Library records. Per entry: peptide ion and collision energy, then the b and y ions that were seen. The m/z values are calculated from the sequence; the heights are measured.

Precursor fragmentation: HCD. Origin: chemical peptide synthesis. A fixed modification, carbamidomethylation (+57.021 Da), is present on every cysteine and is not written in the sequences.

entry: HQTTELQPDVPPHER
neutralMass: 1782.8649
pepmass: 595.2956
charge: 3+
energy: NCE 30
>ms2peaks
(175.12 700) y1,
(266.12 1300) b2,
(269.64 500) y4^2+,
(299.14 100) b5^2+,
(318.17 4600) y5^2+,
(355.68 900) b6^2+,
(367.17 400) b3,
(367.70 400) y6^2+,
(419.71 200) b7^2+,
(441.22 200) y3,
(468.22 400) b4,
(473.74 2700) y8^2+,
(538.27 2700) y4,
(597.26 6899) b5,
(635.33 10000) y5,
(672.33 200) b12^2+,
(710.35 4600) b6,
(734.39 3201) y6,
(838.41 4199) b7,
(849.42 900) y7,
(946.47 8398) y8,
(1050.49 1500) b9,
(1074.53 200) y9,
(1149.55 500) b10

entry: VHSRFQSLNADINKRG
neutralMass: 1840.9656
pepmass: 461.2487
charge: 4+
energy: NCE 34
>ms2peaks
(232.14 800) y2,
(237.13 3799) b2,
(237.64 800) y4^2+,
(294.18 3000) y5^2+,
(351.70 700) y6^2+,
(360.24 2400) y3,
(378.20 700) b6^2+,
(387.22 800) y7^2+,
(421.72 2200) b7^2+,
(444.24 600) y8^2+,
(474.28 10000) y4,
(478.26 1500) b8^2+,
(480.27 200) b4,
(500.78 200) y9^2+,
(535.28 3101) b9^2+,
(535.95 1801) y14^3+,
(544.30 400) y10^2+,
(570.80 1200) b10^2+,
(581.64 1899) y15^3+,
(587.36 3899) y5,
(628.31 900) b11^2+,
(702.39 2600) y6,
(755.39 500) b6,
(773.43 1400) y7,
(803.43 400) y14^2+,
(842.43 500) b7,
(887.47 1400) y8,
(955.51 500) b8

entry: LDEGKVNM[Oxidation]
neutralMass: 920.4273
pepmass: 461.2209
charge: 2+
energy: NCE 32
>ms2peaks
(166.05 6201) y1,
(229.12 8101) b2,
(280.10 3601) y2,
(379.16 2000) y3,
(507.26 1100) y4,
(564.28 6499) y5,
(642.35 700) b6,
(693.32 7300) y6,
(808.35 10000) y7

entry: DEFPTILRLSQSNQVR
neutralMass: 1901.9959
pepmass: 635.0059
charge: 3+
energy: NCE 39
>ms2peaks
(175.12 2300) y1,
(245.08 5200) b2,
(274.19 300) y2,
(392.15 100) b3,
(402.25 200) y3,
(516.29 200) y4,
(544.30 500) y9^2+,
(600.84 1500) y10^2+,
(603.32 700) y5,
(657.39 2300) y11^2+,
(707.91 5000) y12^2+,
(731.38 500) y6,
(756.44 10000) y13^2+,
(818.41 1200) y7,
(829.97 1500) y14^2+,
(931.50 1200) y8

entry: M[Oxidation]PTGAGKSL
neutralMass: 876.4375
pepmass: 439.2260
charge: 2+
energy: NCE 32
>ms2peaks
(132.10 4460) y1,
(219.13 10000) y2,
(238.15 270) y5^2+,
(245.10 9326) b2,
(266.66 135) y6^2+,
(317.18 135) y7^2+,
(330.16 270) b7^2+,
(346.14 1081) b3,
(347.23 1892) y3,
(365.71 4324) y8^2+,
(373.68 1081) b8^2+,
(403.16 270) b4,
(404.25 5405) y4,
(474.20 946) b5,
(475.29 2703) y5,
(531.22 1216) b6,
(532.31 5674) y6,
(633.36 5137) y7,
(659.32 676) b7,
(730.41 3242) y8,
(746.35 405) b8

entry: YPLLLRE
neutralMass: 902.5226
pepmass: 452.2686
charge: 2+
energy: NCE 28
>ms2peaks
(261.12 1000) b2,
(304.16 200) y2,
(370.74 10000) y6^2+,
(374.21 300) b3,
(417.25 1300) y3,
(530.33 4399) y4,
(643.41 6099) y5,
(740.47 3601) y6

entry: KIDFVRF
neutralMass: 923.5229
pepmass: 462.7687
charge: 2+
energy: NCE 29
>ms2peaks
(166.09 200) y1,
(242.19 700) b2,
(322.19 200) y2,
(357.21 600) b3,
(380.23 500) b6^2+,
(421.26 600) y3,
(568.32 2300) y4,
(683.35 10000) y5,
(796.44 6602) y6